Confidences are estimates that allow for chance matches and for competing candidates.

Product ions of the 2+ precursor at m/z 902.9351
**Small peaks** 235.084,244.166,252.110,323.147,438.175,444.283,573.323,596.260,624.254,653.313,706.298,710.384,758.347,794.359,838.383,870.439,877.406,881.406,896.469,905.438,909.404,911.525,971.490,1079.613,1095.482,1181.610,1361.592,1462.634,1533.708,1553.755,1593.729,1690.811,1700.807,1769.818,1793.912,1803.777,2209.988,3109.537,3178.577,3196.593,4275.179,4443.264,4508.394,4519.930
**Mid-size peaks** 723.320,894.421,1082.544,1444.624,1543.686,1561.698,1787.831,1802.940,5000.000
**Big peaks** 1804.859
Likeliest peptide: NHADWVWWHETVPK (firm, 99%)
PTMs: none
Molecular formula: C86H113N23O21
Precursor mass error: +4.2 ppm
Explained intensity: 70%
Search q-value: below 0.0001
Stretches of unproven order: P13-K14
Interpreted peaks:
244.166	y2
444.283	y4
573.323	y5
710.384	y6
896.469	y7
1082.544	y8
1181.610	y9
1553.755	y12
1690.811	y13
252.110	b2
323.147	b3
438.175	b4
624.254	b5
723.320	b6
909.404	b7
1095.482	b8
1361.592	b10
1462.634	b11
1561.698	b12
235.084	b2-NH3
706.298	b6-NH3
1444.624	b11-H2O
1543.686	b12-H2O
596.260	a5
881.406	a7
1533.708	a12
894.421	p-NH3++
1804.859	p

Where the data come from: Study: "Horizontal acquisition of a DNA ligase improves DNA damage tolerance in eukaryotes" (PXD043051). This one is from Adineta vaga. Experimental condition: material: whole animal soluble protein extract. Digestion protease: trypsin. Which instrument? timsTOF Pro.